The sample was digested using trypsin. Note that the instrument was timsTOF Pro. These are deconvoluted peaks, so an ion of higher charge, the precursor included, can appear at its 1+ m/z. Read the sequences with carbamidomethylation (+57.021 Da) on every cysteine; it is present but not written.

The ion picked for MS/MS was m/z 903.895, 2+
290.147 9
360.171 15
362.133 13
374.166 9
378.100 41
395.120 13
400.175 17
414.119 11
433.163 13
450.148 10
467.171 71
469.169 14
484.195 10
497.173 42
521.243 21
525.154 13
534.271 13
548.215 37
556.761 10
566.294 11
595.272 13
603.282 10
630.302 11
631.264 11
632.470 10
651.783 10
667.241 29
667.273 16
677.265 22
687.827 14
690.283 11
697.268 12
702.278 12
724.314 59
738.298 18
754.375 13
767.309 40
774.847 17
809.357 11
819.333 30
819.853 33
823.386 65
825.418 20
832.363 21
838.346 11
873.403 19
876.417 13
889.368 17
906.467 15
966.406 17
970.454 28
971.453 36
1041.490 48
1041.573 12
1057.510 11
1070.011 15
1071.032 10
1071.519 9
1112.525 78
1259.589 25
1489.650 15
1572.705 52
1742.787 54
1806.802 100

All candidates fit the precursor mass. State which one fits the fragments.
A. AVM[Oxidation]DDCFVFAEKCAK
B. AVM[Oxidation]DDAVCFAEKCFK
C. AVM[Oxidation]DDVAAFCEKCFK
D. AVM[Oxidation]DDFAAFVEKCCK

D
The b and y ion matches total 3 for A, 3 for B, 3 for C and 12 for D.

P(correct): 99%
Peak annotations: 378.100: int. M[Oxidation]DD; 450.148: y3-NH3; 467.171: y3; 521.243: y8²⁺; 556.761: y9²⁺; 595.272: y4; 630.302: y10²⁺; 677.265: b6-H2O; 724.314: y5; 819.333: b8-H2O; 823.386: y6; 966.406: b9-H2O; 970.454: y7; 1041.490: y8; 1112.525: y9; 1259.589: y10; 1489.650: y12; 1806.802: p